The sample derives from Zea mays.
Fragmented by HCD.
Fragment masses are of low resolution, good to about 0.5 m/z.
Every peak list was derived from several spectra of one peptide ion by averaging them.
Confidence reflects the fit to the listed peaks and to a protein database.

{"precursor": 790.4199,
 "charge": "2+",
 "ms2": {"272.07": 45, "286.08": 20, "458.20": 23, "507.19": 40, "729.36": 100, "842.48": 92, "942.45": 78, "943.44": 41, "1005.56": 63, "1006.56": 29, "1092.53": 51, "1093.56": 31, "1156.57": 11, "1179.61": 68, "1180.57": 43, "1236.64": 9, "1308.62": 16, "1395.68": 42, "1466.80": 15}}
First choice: IASESSYIAEAGLLR
Estimated probability: 0.99
Calculated monoisotopic mass: 1578.8253 Da; Explained intensity: 76%; Protein match: DNA-directed RNA polymerase subunit beta (rpoB, P16023); Position in protein: 755-769; Protein's organism: Zea mays; Stretches of unproven order: A9-A11, G12-R15
Labelled peaks:
458.20	y4
729.36	y7
842.48	y8
1005.56	y9
1092.53	y10
1179.61	y11
1308.62	y12
1395.68	y13
1466.80	y14
272.07	b3
1006.56	y9+i
1093.56	y10+i
1180.57	y11+i